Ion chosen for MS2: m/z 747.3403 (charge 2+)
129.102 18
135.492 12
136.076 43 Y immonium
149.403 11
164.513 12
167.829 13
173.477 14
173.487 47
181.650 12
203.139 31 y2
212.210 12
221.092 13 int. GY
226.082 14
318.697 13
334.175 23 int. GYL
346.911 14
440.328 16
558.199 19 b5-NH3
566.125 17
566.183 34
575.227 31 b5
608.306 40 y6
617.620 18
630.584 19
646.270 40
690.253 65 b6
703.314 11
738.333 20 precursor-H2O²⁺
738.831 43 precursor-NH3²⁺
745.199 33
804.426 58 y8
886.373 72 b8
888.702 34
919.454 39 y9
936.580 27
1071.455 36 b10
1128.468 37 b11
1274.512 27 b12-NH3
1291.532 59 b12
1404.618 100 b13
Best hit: GM[Oxidation]QNQDPVGQGYLA, firm, 99%
Modifications: oxidation on M2 | Share of listed intensity explained: 63% | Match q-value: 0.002

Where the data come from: Sample species: Homo sapiens. Sample details: run type: fraction series; strain: SK-N-MC expressing HLA-A*02:01; material: cells; health: Ewing sarcoma; treatment: untreated; extract: HLA class I peptides (bb7.2 immunoprecipitation); fraction: 6. Was there a digestion step? No, the peptides were measured without protease treatment. MS instrument: Orbitrap Fusion.